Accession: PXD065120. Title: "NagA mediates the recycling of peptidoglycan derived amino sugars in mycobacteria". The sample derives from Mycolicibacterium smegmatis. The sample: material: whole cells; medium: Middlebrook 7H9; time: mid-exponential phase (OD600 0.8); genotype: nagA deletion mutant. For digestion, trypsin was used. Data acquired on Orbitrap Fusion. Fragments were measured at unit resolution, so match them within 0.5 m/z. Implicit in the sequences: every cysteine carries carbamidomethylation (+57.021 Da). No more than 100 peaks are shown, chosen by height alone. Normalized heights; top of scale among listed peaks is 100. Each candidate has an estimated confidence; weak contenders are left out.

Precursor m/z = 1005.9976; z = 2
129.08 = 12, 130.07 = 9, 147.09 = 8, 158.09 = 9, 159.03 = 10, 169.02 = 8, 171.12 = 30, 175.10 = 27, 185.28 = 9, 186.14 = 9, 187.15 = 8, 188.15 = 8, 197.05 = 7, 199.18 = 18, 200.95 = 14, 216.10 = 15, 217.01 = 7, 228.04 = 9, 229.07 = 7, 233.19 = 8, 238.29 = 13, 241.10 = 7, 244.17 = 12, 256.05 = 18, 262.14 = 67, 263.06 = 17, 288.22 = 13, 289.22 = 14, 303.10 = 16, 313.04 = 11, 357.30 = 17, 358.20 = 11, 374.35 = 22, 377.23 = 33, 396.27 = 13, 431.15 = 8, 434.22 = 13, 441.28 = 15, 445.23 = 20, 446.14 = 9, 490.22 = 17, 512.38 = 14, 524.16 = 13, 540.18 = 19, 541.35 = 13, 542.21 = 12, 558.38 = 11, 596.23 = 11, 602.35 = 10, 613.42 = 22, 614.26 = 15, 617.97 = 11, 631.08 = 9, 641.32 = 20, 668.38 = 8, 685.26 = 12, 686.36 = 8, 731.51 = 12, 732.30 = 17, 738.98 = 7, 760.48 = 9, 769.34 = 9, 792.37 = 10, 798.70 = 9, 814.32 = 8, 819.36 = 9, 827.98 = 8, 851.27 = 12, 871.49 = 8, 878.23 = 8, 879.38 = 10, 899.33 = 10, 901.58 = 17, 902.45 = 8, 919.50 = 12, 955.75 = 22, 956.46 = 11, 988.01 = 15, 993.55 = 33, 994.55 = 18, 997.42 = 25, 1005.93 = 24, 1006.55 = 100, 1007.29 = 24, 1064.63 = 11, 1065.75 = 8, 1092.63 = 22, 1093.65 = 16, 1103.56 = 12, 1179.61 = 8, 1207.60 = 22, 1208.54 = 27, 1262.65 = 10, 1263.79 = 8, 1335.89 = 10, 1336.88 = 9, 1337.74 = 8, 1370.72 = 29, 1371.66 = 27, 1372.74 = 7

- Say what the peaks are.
  y1 175.10, y3 303.10, y4 374.35, y5 445.23, y6 558.38, y8 792.37, y9 879.38, y10 993.55, y11 1092.63, y12 1207.60, y13 1370.72, y16(2+) 827.98, y19(2+) 955.75, b2 199.18, b3 256.05, b4 357.30, b7 641.32, b9 919.50, y1-17 158.09, b5-18 396.27, a2 171.12, parent-18(2+) 997.42, y10 M+1 994.55, y11 M+1 1093.65, y13 M+1 1371.66

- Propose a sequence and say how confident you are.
  1) TPGTGQVYDVNSYALAAAGR 99%

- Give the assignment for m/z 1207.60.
  What appears at m/z 1207.60 is y12, namely the last 12 residues (DVNSYALAAAGR), charge 1+.

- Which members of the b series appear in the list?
  b2, b3, b4, b7 and b9.